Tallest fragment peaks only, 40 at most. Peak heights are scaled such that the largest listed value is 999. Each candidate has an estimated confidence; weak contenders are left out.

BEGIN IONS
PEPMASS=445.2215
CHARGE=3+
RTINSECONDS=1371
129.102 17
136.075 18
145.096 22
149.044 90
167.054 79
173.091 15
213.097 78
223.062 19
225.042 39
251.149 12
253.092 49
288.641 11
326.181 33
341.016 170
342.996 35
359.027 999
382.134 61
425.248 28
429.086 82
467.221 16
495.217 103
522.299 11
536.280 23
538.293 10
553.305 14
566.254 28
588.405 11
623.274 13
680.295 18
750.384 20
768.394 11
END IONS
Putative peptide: HDELAGGTQVLHG [high]
Chemical formula: C56H88N18O20 | Error: +0.3 ppm | Cleavages seen: 10 of 12 | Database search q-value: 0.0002 | Organism: Mycolicibacterium smegmatis | Observed mass: 1332.643 Da | Residues the ladder does not order: H1-D2, H12-G13
Matched peaks: y2 213.10, b2 253.09, y3 326.18, b3 382.13, y4 425.25, a4 467.22, b4 495.22, y5-NH3 536.28, y5 553.31, b5 566.25, b6 623.27, b7 680.30, y8-H2O 750.38, y8 768.39

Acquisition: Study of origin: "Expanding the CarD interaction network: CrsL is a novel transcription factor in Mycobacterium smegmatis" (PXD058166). Taxon: Mycolicibacterium smegmatis. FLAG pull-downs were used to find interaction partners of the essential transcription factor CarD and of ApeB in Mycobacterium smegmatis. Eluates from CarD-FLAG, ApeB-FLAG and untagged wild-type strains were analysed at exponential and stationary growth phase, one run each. Recorded for this sample: material: cells; genotype: CarD-FLAG; treatment: anhydrotetracycline induction; dose: 1 ng/mL anhydrotetracycline; time: stationary phase (24 h); medium: Middlebrook 7H9 with 0.2% glycerol and 0.05% Tween 80; extract: anti-FLAG immunoprecipitation eluate. The digestion used trypsin. Instrument: Orbitrap Fusion Lumos, HCD.